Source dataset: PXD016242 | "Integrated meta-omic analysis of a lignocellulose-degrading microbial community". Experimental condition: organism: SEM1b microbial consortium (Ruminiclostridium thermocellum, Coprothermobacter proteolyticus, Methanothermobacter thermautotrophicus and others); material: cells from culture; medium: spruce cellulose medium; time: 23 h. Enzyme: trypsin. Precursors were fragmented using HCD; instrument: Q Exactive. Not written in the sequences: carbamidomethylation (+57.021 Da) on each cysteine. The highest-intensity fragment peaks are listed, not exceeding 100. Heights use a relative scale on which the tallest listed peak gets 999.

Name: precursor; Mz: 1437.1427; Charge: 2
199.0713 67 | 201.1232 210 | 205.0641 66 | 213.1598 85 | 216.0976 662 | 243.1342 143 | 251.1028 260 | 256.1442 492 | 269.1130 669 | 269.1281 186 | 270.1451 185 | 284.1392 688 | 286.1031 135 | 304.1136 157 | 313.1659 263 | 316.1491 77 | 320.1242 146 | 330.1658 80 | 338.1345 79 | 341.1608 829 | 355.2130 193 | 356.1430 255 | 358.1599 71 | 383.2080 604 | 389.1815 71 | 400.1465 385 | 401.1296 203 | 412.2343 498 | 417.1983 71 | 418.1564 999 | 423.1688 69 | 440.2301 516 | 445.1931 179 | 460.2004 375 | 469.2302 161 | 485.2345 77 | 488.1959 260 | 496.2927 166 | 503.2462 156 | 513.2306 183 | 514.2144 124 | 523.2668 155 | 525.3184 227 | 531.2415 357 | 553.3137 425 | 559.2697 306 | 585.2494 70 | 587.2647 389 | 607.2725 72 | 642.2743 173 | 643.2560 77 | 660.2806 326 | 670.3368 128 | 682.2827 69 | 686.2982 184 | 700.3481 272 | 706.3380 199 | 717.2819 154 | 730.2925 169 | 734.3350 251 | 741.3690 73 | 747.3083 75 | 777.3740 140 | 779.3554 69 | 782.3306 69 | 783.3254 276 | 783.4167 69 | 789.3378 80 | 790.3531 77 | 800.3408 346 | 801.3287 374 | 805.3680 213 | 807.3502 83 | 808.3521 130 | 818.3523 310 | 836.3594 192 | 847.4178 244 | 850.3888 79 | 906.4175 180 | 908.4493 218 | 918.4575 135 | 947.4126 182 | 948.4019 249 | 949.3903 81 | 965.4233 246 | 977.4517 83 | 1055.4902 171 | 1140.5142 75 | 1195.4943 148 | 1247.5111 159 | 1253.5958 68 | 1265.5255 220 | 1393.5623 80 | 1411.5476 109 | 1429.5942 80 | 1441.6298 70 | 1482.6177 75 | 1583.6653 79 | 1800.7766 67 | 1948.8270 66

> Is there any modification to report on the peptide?
Reportable modification: yes; oxidation on M19.

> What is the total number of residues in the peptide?
A total of 27 residues.

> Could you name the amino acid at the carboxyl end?
It is tyrosine (Y).

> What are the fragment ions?
269.11 -> y2 +SY, 356.14 -> y3 +S, 469.23 -> y4 +I, 908.45 -> y8, 1055.49 -> y9 +M[Oxidation], 216.10 -> b2 +NT, 418.16 -> b4 +SD, 531.24 -> b5 +I, 660.28 -> b6 +E, 747.31 -> b7 +S, 818.35 -> b8 +A, 965.42 -> b9 +F, 1265.53 -> b13, 251.10 -> y2-H2O, 338.13 -> y3-H2O, 199.07 -> b2-NH3, 286.10 -> b3-NH3, 400.15 -> b4-H2O, 401.13 -> b4-NH3, 513.23 -> b5-H2O, 514.21 -> b5-NH3, 642.27 -> b6-H2O, 643.26 -> b6-NH3, 730.29 -> b7-NH3, 800.34 -> b8-H2O, 801.33 -> b8-NH3, 947.41 -> b9-H2O, 948.40 -> b9-NH3, 1247.51 -> b13-H2O, 1411.55 -> b14-NH3, 1482.62 -> b15-NH3, 1583.67 -> b16-NH3, 1800.78 -> b18-H2O, 503.25 -> a5, 790.35 -> a8, 304.11 -> int(TSD), 316.15 -> int(SDI), 320.12 -> int(FGD), 330.17 -> int(IES), 341.16 -> int(GPW), 358.16 -> int(DIE), 383.21 -> int(PWV), 417.20 -> int(TSDI), 423.17 -> int(AFM[Oxidation]G), 440.23 -> int(GPWV), 445.19 -> int(SDIE), 488.20 -> int(M[Oxidation]GPW), 496.29 -> int(PWVI)

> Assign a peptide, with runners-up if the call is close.
NTSDIESAFGDGAYATAFM[Oxidation]GPWVISSY
ID confidence: 98%

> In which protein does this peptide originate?
Extracellular solute-binding protein family 1 (Cthe_1020, A3DE73, Acetivibrio thermocellus), residues 275 to 301.